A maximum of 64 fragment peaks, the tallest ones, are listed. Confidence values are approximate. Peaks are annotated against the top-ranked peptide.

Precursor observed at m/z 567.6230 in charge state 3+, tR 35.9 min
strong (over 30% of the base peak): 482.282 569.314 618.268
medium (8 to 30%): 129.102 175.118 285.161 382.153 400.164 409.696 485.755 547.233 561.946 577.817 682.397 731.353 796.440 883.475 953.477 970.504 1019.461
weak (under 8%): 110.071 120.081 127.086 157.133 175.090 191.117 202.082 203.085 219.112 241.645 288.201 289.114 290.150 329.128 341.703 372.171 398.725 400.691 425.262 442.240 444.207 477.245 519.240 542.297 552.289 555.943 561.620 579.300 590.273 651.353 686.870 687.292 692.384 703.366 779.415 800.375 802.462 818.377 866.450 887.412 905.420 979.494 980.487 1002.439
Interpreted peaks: immonium H 110.071 | immonium F 120.081 | y1 175.118 | int AF-CO 191.117 | int SN 202.082 | int AF 219.112 | y4 2+ 241.645 | y5 2+ 285.161 | y2 288.201 | int SSN 289.114 | int AFA 290.150 | b3 329.128 | y6 2+ 341.703 | a4 372.171 | b4-H2O 382.153 | y7 2+ 398.725 | b4 400.164 | b8-H2O 2+ 400.691 | b8 2+ 409.696 | y3 425.262 | y8 2+ 442.240 | b9-H2O 2+ 444.207 | y9-NH3 2+ 477.245 | y4 482.282 | y9 2+ 485.755 | a5 519.240 | y10 2+ 542.297 | b5 547.233 | y5-NH3 552.289 | precursor-H2O 3+ 561.620 | precursor-NH3 3+ 561.946 | y5 569.314 | y11 2+ 577.817 | a6 590.273 | b6 618.268 | y12 2+ 651.353 | y6 682.397 | y13 2+ 686.870 | a7 703.366 | b7 731.353 | y7 796.440 | b8-H2O 800.375 | b8 818.377 | y8-NH3 866.450 | y8 883.475 | b9-H2O 887.412 | b9 905.420 | y9-NH3 953.477 | y9 970.504 | b10-NH3 1002.439 | b10 1019.461
Best hit: C(pyrocam)GKAFAISSNLSGHLR
Estimated confidence: medium
Precursor neutral mass: 1699.847 Da

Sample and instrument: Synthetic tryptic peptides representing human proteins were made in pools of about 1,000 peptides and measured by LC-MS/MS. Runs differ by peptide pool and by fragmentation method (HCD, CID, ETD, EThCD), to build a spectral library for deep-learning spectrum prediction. The sample: run type: standard; material: synthetic tryptic peptide pool. Acquisition details: instrument Orbitrap Fusion ETD, fragmentation HCD. Sample: chemically synthesised peptides.